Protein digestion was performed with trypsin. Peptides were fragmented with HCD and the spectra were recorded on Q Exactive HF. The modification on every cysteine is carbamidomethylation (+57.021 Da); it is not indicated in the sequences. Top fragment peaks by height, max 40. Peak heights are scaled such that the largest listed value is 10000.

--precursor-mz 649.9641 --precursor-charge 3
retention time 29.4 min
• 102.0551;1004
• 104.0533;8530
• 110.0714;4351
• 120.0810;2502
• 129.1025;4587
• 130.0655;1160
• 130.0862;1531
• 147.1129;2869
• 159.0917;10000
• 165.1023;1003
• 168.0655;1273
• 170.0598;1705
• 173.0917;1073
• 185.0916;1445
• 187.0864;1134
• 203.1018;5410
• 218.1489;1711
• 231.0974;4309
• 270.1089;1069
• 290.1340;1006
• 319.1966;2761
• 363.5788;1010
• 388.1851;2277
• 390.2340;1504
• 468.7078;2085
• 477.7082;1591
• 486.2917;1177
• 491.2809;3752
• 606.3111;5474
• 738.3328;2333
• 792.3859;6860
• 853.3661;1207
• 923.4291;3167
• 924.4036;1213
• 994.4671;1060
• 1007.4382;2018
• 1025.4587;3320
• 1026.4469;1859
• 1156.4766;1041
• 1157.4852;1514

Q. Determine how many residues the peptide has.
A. Residue count: 17.

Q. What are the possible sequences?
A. TEELHQDTAMWDTATAK
Probability correct: 99%

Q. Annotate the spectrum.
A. Imm-E at 102.0551; Imm-M at 104.0533; Imm-H at 110.0714; y1-18 at 129.1025; y1-17 at 130.0862; y1 at 147.1129; Imm-W at 159.0917; internal-TA at 173.0917; a2 at 203.1018; y2 at 218.1489; b2 at 231.0974; y3 at 319.1966; y7-17^2+ at 388.1851; y4 at 390.2340; b8-18^2+ at 468.7078; b8^2+ at 477.7082; y5 at 491.2809; y6 at 606.3111; b6 at 738.3328; y7 at 792.3859; b7 at 853.3661; y8 at 923.4291; y9 at 994.4671; b9-18 at 1007.4382; b9 at 1025.4587; b10 at 1156.4766

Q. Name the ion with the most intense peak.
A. m/z 159.0917 is assigned as Imm-W, that is, the immonium ion of tryptophan.

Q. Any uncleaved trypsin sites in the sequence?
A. There are none.

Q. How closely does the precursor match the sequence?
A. A theoretical m/z of 649.9633 puts the error at +1.3 ppm.

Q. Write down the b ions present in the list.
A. b2, b6, b7, b8, b9 and b10.